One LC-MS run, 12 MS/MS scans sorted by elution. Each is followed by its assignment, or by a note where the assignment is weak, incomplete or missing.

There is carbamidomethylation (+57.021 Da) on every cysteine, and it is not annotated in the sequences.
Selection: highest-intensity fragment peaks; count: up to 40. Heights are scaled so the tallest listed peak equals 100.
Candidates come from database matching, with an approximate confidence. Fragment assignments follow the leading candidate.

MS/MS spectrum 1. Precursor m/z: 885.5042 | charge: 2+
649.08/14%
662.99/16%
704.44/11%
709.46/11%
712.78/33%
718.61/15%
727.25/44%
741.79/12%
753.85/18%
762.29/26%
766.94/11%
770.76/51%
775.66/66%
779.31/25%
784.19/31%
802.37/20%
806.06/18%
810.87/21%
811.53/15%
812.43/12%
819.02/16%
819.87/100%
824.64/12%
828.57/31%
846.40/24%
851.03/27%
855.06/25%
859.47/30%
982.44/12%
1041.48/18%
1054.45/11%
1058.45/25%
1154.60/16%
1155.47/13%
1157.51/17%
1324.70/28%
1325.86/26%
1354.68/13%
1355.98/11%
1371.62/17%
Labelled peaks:
1058.45	y10
1157.51	y11 +V
1371.62	y13 +TL
828.57	y16++ +VGK
982.44	b9
1154.60	b11 +TA
1324.70	b13 +GL
662.99	b13++
784.19	b15++ +KN
1041.48	y10-NH3
1354.68	y13-NH3
819.87	b16++ or y16-H2O++
1155.47	b11 iso1
1325.86	b13 iso1
Peptide call: NVGKTLVNRTAGLKNAN (prob. 99%)
Monoisotopic mass: 1768.9908 Da
Bonds covered: 8 of 16
Neutral mass: 1768.994 Da
Residues the ladder does not order: V2-K4, T5-L6, N8-R9, T10-A11, G12-L13, K14-N15, A16-N17

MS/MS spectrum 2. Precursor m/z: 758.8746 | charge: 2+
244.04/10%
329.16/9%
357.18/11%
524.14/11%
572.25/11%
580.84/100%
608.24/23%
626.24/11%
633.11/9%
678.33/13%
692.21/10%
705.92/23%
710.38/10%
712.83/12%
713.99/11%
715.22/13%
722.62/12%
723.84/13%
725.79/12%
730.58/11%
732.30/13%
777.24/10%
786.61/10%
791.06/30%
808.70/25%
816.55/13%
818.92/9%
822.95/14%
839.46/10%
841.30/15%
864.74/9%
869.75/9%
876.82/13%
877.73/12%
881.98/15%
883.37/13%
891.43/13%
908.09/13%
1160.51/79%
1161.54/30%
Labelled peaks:
678.33	y6
777.24	y7 +V
891.43	y8 +N
1160.51	y11 +PGD
580.84	y11++
244.04	b3 +DAG
357.18	b4 +L
626.24	b7 +PGD
839.46	b9 +NV
608.24	b7-H2O
329.16	a4
1161.54	y11 iso1
Peptide call: DAGLPGDNVGFNVKN (prob. 90%)
Monoisotopic mass: 1515.7318 Da
Bonds covered: 5 of 14
Neutral mass: 1515.735 Da
Residues the ladder does not order: D1-G3, P5-D7, G10-N15

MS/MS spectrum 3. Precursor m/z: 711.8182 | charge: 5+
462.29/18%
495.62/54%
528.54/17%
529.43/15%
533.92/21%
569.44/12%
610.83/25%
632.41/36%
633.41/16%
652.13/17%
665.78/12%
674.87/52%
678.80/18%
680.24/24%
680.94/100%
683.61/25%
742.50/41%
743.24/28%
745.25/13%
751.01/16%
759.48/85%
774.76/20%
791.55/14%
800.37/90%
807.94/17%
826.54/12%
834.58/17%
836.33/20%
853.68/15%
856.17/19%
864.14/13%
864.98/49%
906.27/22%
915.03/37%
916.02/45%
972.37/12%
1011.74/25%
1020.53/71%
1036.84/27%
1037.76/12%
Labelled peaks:
462.29	y4
632.41	y6 +GI
742.50	y14++
864.98	y16++ +EN[+0.9840]
1020.53	y19++ +PIT
569.44	b5
826.54	b7 +KE
528.54	b9++ +TK
864.14	b16++
1036.84	b19++ +TEN[+0.9840]
633.41	y6 iso1
Peptide call: DVLKIKETKGFSGIPITEN[+0.9840]GKLRGKLVGIVTSR (prob. 80%)
Neutral mass: 3554.055 Da

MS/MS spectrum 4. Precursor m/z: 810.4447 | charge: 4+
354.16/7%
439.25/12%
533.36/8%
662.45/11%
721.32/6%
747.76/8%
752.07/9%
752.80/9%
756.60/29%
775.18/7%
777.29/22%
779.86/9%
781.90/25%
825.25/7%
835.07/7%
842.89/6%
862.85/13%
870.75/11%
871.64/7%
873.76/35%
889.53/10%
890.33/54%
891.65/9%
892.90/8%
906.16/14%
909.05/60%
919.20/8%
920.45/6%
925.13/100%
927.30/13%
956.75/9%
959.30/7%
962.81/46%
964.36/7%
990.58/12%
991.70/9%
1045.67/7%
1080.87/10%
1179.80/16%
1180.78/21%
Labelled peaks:
533.36	y5
662.45	y6 +E
889.53	y8 +VK
990.58	y9 +T
1080.87	y20++
862.85	y24+++
354.16	b3 +DTH
439.25	a4
991.70	y9 iso1
Peptide call: DTHIGELLAKAMERVGKEGVITVKEGRTIS as its M+1 isotope (prob. 30%)
Neutral mass: 3237.750 Da (M+1 peak)

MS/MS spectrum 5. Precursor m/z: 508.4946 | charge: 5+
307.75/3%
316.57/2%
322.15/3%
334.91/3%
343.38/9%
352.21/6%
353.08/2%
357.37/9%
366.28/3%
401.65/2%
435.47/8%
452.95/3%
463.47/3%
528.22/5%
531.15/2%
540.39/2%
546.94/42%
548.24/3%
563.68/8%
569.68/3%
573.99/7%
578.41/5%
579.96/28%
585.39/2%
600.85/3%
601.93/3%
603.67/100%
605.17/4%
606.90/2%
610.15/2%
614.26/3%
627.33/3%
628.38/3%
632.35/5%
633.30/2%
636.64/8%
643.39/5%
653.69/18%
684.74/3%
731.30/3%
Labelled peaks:
643.39	y7
546.94	y17+++
579.96	y18+++ +V
603.67	y19+++ +A
636.64	y20+++ +V
531.15	b4
632.35	b5 +T
731.30	b6 +V
633.30	b5 iso1
Peptide call: DMRQTVAVGVIKAVEKVAPGAAKVT (prob. 90%)
Monoisotopic mass: 2537.4363 Da
Bonds covered: 6 of 24
Neutral mass: 2537.437 Da
Residues the ladder does not order: D1-Q4, G9-A18, P19-T25

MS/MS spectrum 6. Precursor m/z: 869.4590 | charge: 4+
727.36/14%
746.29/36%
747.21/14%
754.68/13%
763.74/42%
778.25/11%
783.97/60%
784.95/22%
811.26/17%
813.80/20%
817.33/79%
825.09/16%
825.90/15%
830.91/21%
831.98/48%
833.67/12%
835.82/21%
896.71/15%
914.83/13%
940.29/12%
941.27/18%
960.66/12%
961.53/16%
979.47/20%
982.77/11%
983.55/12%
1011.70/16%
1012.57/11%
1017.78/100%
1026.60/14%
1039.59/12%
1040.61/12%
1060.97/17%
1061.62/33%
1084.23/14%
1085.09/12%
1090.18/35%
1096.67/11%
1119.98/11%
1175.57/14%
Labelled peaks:
1026.60	y10
727.36	b7
1040.61	b18++
746.29	b20+++ +VG
783.97	b21+++ +L
Peptide call: DTKAITPEQAKLYRHLTIVGLVGSIDNDMSST as its M+1 isotope (prob. 85%)
Monoisotopic mass: 3472.7872 Da
Bonds covered: 5 of 31
Protein's organism: Schizosaccharomyces pombe
Neutral mass: 3473.807 Da (M+1 peak)
Residues the ladder does not order: D1-P7, E8-I18, V19-G20, G23-T32

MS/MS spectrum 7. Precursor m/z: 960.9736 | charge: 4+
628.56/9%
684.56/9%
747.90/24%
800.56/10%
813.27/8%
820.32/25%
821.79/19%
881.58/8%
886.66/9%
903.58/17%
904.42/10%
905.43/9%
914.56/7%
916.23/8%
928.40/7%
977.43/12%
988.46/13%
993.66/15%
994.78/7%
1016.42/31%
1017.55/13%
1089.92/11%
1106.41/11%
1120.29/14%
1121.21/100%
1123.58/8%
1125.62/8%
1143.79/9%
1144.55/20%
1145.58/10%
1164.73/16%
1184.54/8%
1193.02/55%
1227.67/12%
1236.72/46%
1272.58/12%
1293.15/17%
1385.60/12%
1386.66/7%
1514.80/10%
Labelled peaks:
977.43	y9
628.56	b11++
800.56	b15++ or y14++
1193.02	y22++ or b22-H2O++
Peptide call: DPAKWGVNVQCLSGSPANMQVYQAIM[+15.9949]PPHGRLMGL as its M+2 isotope (prob. 15%); alternatively DPAKWGVNVQCLSGSPAN[+0.9840]MQVYQAIMPPHGRLM[+15.9949]GL as its M+1 isotope (prob. 10%); alternatively DPAKWGVNVQCLSGSPANMQVYQAIMPPHGRLM[+15.9949]GL as its M+2 isotope (prob. 10%); alternatively DPAKWGVNVQCLSGSPANM[+15.9949]QVYQAIMPPHGRLMGL as its M+2 isotope (prob. 5%)
Neutral mass: 3839.865 Da (M+2 peak)

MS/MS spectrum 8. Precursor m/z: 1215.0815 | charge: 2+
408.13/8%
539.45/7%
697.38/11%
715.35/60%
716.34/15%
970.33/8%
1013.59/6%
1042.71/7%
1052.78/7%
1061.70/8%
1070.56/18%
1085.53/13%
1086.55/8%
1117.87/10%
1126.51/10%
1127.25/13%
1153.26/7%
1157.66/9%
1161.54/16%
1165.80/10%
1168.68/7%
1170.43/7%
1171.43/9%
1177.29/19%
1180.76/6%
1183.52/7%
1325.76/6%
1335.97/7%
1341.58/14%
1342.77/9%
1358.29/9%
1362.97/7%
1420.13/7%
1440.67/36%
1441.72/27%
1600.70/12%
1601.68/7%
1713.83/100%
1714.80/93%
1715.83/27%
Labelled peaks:
715.35	y7
1085.53	b10
1341.58	b12 +QQ
1440.67	b13 +V
1600.70	b14 +C
1713.83	b15 +I
1013.59	b18++ +PQS
1126.51	b20++ +IL
697.38	y7-H2O
1070.56	y10-NH3
1325.76	y12-H2O
716.34	y7 iso1
1086.55	b10 iso1
1342.77	b12 iso1
1441.72	b13 iso1
1601.68	b14 iso1
1714.80	b15 iso1
Peptide call: DSGFEHPSEVQQVCIPQSILGT as its M+1 isotope (prob. 90%)
Monoisotopic mass: 2427.1376 Da
Bonds covered: 7 of 21
Protein's organism: Schizosaccharomyces pombe
Neutral mass: 2428.148 Da (M+1 peak)
Residues the ladder does not order: D1-V10, P16-S18, G21-T22

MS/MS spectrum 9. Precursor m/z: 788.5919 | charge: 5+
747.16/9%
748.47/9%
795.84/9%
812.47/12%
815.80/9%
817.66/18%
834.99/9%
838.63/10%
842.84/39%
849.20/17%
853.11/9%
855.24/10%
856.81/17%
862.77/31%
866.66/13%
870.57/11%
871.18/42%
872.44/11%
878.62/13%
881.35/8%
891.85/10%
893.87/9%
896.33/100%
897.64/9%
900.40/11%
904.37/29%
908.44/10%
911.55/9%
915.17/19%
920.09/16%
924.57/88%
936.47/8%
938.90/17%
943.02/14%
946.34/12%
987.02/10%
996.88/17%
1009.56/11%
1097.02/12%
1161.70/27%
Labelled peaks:
872.44	b8
Peptide call: DELTLTKADLEM[+15.9949]QIESLTEELAYLKKNHEEEMK as its M+1 isotope (prob. 50%); alternatively DELTLTKADLEM[+15.9949]QIESLTEELAYLKKN[+0.9840]HEEEMK (prob. 30%); alternatively DELTLTKADLEMQIESLTEELAYLKKNHEEEM[+15.9949]K as its M+1 isotope (prob. 5%)
Protein's organism: Homo sapiens
Neutral mass: 3937.923 Da (M+1 peak)

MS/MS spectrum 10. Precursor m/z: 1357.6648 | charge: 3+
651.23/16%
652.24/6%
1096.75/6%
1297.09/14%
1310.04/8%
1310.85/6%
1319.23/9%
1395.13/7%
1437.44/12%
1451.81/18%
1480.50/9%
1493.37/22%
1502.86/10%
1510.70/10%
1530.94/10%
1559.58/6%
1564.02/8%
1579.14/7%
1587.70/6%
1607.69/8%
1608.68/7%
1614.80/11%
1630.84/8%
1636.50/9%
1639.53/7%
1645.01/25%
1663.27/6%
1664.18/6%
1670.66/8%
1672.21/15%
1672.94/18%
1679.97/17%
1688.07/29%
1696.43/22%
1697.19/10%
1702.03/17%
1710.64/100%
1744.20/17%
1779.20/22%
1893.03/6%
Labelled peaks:
651.23	y6
1607.69	y16
1564.02	y30++
1614.80	y31++ +T
1779.20	y34++ +AKE
1893.03	y36++ +DI
1319.23	y38+++ +AV
1310.04	b24++
1395.13	b26++ +LG
1530.94	b29++ +LTG
1559.58	b30++ +G
1587.70	b31++ +G
1645.01	b32++ +N
1710.64	b33++ +M
1297.09	b38+++
1493.37	b28-H2O++
1451.81	b27++ or y15
652.24	y6 iso1
1608.68	y16 iso1
Peptide call: DAVDIAKETARQLGMGTN[+0.9840]IYNAERLGLTGGGNMPGSEVY as its M+1 isotope (prob. 35%); alternatively DAVDIAKETARQLGMGTNIYN[+0.9840]AERLGLTGGGNMPGSEVY as its M+1 isotope (prob. 35%); alternatively DAVDIAKETARQLGMGTNIYNAERLGLTGGGN[+0.9840]MPGSEVY as its M+1 isotope (prob. 10%); alternatively DAVDIAKETARQ[+0.9840]LGMGTNIYNAERLGLTGGGNMPGSEVY as its M+1 isotope (prob. 10%)
Protein's organism: Schizosaccharomyces pombe
Neutral mass: 4069.973 Da (M+1 peak)

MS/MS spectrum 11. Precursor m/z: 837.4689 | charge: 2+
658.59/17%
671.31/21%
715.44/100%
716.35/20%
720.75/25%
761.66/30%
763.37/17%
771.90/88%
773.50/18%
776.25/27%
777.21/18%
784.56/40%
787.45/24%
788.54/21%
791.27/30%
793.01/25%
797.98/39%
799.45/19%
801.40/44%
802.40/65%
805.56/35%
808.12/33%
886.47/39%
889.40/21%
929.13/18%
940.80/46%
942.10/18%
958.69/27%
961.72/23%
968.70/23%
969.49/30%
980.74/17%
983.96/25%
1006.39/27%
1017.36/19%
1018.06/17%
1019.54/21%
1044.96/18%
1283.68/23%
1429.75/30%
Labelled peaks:
958.69	y9
787.45	b8
886.47	b9 +V
1017.36	b10 +M
1429.75	b14
Peptide call: DFGLIGLAVMGQNLIL (prob. 90%)
Monoisotopic mass: 1672.9222 Da
Bonds covered: 5 of 15
Protein's organism: Schizosaccharomyces pombe
Neutral mass: 1672.923 Da
Residues the ladder does not order: D1-L7, G11-L14

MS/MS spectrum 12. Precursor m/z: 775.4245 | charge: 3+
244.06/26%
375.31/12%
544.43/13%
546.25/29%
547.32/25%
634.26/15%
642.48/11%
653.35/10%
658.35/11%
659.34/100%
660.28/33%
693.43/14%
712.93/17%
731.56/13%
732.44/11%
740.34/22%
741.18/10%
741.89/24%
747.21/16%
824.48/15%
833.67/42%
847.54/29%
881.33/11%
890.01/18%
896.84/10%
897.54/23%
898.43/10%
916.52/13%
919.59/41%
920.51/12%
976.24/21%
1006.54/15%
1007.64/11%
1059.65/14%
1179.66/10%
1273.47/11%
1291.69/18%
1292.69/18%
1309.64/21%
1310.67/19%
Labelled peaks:
244.06	y2 +PQ
634.26	y6
747.21	y7 +L
833.67	y16++
546.25	b4
659.34	b5 +L
660.28	b5 iso1
Peptide call: [+42.0106]-DIFQLLPPTAQVVLLSATMPQ (prob. 40%)
Neutral mass: 2323.252 Da

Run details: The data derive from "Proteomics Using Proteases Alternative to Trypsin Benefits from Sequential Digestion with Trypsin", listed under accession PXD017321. Source species: Schizosaccharomyces pombe OY26. Recorded for this sample: strain: oy26; material: whole cell lysate; extract: in-gel digest with AspN. Digestion was done with Asp-N. Which instrument and fragmentation? LTQ Orbitrap Elite and CID. The fragment scans are low resolution (about ±0.5 m/z).